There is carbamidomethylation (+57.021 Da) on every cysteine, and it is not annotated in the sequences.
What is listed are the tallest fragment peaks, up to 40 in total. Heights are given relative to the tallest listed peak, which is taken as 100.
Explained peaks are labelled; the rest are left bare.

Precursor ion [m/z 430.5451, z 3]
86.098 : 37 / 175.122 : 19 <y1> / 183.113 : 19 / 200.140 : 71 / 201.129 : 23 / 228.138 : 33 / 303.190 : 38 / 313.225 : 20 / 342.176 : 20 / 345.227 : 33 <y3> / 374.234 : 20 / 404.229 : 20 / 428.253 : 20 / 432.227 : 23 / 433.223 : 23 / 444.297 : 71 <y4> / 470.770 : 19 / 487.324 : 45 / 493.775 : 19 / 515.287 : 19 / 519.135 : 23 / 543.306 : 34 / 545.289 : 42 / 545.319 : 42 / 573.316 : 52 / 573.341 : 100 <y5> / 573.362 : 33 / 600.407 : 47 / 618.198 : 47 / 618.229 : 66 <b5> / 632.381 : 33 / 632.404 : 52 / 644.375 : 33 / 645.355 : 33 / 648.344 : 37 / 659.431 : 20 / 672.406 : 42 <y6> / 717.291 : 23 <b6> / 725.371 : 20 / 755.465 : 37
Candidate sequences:
  DECNVVEVVAR (0.90)
Mods: only the fixed ones
Monoisotopic mass: 1288.6082 Da
Backbone bonds with an ion: 5 of 10
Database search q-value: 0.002
Protein: Nucleoplasmin-3 (NPM3, O75607)
Protein positions: 77-87
Organism: Homo sapiens
Measured neutral mass: 1288.613 Da
Residues the ladder does not order: D1-V5, V9-A10

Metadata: The material is from Homo sapiens. Sample conditions: strain: induced pluripotent stem cell line 606A1, passage 46; material: cell lysate. Protease for the digest: trypsin. Acquired on TripleTOF 5600.